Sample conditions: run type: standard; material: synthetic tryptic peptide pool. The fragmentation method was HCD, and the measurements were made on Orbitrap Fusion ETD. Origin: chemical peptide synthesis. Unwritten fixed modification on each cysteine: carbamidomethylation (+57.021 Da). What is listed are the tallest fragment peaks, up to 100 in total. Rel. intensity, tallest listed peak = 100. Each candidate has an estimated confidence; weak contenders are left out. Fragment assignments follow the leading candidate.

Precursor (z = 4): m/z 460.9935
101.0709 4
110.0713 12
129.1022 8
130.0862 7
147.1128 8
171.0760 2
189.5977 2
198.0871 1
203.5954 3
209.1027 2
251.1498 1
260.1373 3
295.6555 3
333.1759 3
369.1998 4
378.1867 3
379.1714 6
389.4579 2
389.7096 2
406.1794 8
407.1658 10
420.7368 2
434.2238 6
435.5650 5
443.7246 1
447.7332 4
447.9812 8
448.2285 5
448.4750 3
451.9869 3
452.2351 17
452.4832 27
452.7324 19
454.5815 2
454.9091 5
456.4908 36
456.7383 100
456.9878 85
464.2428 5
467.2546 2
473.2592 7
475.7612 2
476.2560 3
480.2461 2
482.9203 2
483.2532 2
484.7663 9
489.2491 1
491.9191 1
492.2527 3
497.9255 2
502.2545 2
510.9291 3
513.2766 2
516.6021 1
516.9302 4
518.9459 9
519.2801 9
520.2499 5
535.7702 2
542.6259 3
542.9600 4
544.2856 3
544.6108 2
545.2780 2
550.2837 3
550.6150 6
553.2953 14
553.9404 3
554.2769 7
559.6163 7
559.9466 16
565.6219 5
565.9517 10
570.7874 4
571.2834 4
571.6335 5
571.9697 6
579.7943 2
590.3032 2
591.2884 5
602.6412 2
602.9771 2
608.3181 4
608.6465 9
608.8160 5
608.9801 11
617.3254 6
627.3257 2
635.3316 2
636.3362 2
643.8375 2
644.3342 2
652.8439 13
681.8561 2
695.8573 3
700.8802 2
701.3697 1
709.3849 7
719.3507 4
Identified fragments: 147.1128 [y1], 333.1759 [y3], 434.2238 [y4], 571.2834 [y5], 420.7368 [y7++], 484.7663 [y8++], 553.2953 [y9++], 369.1998 [y9+++], 617.3254 [y10++], 652.8439 [y11++], 435.5650 [y11+++], 709.3849 [y12++], 473.2592 [y12+++], 518.9459 [y13+++], 389.4579 [y13++++], 542.6259 [y14+++], 571.6335 [y15+++], 608.3181 [b6], 565.6219 [b15+++], 129.1022 [y1-H2O], 130.0862 [y1-NH3], 209.1027 [y4-NH3++], 475.7612 [y8-H2O++], 476.2560 [y8-NH3++], 544.2856 [y9-H2O++], 608.8160 [y10-NH3++], 643.8375 [y11-H2O++], 644.3342 [y11-NH3++], 198.0871 [b2-H2O], 406.1794 [b4-H2O], 407.1658 [b4-NH3], 203.5954 [b4-H2O++], 520.2499 [b5-NH3], 260.1373 [b5-H2O++], 590.3032 [b6-H2O], 591.2884 [b6-NH3], 295.6555 [b6-H2O++], 719.3507 [b7-NH3], 570.7874 [b10-NH3++], 627.3257 [b11-NH3++], 695.8573 [b12-NH3++], 101.0709 [a1], 456.4908 [precursor-H2O++++], 456.7383 [precursor-NH3++++], 251.1498 [HL internal], 550.2837 [QHQR internal], 110.0713 [imm. H], 389.7096 [y13++++ M+1], 456.9878 [precursor-NH3++++ M+1], 519.2801 [y13+++ M+1], 542.9600 [y14+++ M+1], 571.9697 [y15+++ M+1]
Proposed sequence: QSAHLAQHQRIHTGEK
ID confidence: secure, 99%
Calculated monoisotopic mass: 1839.9452 Da | Precursor mass error: -0.2 ppm | Intensity explained: 67% | Bonds covered: 13 of 15 | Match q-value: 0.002 | Residues whose order the peaks leave open: R10-I11, G14-E15